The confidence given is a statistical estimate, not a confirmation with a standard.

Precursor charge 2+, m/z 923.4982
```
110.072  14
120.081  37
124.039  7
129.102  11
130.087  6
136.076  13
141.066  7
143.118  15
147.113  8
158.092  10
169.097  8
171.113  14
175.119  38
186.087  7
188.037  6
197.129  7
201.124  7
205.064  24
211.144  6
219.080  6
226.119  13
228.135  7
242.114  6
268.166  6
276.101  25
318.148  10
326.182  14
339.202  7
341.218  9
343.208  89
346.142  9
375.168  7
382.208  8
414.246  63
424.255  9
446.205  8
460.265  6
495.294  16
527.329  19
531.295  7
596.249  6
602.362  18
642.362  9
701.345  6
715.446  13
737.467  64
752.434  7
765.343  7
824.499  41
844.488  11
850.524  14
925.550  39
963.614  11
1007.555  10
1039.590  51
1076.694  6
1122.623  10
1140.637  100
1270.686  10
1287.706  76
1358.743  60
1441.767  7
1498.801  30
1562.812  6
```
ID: GLIGM[Oxidation]AFTNTSPLLAPAR [99%]
Molecular formula: C82H136N22O24S
Theoretical neutral mass: 1844.9819 Da
Mass error: -0.0 ppm
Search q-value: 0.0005
Residues the ladder does not order: G1-L2, P12-L13, P16-A17
Peaks accounted for:
- imm(F), 120.081
- a2, 143.118
- y1-NH3, 158.092
- int(AP), 169.097
- b2, 171.113
- y1, 175.119
- int(GM[Oxidation]), 205.064
- int(PL), 211.144
- int(M[Oxidation]A), 219.080
- int(GM[Oxidation]A), 276.101
- int(IGM[Oxidation]), 318.148
- y3-NH3, 326.182
- b4, 341.218
- y3, 343.208
- y4, 414.246
- b5-CH4SO, 424.255
- b6-CH4SO, 495.294
- y5, 527.329
- b7-CH4SO, 642.362
- y7, 737.467
- y8, 824.499
- y9, 925.550
- y10, 1039.590
- y11-H2O, 1122.623
- y11, 1140.637
- y12-NH3, 1270.686
- y12, 1287.706
- y13, 1358.743
- y15-CH4SO, 1498.801
- y15, 1562.812

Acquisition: Species in the dataset: Spodoptera frugiperda and Trichoplusia ni. Sample conditions: strain: Sf21; material: cells; extract: tryptic peptides, high pH reversed-phase prefractionated; method: MaxQuant Andromeda peak list, HCD FTMS. Proteins were subjected to digestion with trypsin. The software merged each recognised isotope cluster into one peak at charge 1.